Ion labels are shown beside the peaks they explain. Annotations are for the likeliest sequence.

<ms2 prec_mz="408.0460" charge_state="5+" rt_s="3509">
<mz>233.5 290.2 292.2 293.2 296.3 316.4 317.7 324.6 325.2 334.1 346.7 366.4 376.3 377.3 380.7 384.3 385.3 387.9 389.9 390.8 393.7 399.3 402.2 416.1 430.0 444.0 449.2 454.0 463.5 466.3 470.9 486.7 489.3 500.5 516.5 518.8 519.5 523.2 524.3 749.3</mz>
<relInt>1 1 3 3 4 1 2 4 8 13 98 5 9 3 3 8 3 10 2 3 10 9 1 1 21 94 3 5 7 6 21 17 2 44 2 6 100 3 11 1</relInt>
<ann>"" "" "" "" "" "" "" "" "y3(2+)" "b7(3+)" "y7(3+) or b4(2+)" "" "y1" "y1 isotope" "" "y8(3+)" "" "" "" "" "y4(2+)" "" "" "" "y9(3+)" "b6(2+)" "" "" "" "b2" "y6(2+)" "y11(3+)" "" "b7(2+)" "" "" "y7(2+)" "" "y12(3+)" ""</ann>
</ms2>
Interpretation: (tmt)-VHIIGHIPPGHC(cam)LK(tmt)
Posterior probability: 99%
Calculated mass: 2035.1919 Da
Precursor mass error: +0.8 ppm
Bonds covered: 9 of 13
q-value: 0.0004
From protein: Sphingomyelin phosphodiesterase (Smpd1, Q04519)
Location: 418-431
Protein's organism: Mus musculus

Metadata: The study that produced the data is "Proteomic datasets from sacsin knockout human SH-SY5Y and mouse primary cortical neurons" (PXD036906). The sample under study is from Mus musculus. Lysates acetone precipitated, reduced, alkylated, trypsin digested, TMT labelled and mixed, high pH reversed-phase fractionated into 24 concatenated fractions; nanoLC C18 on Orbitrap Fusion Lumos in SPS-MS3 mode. Digestion enzyme: trypsin. Fragmentation | CID. Expect fragment mass errors of up to 0.5 m/z.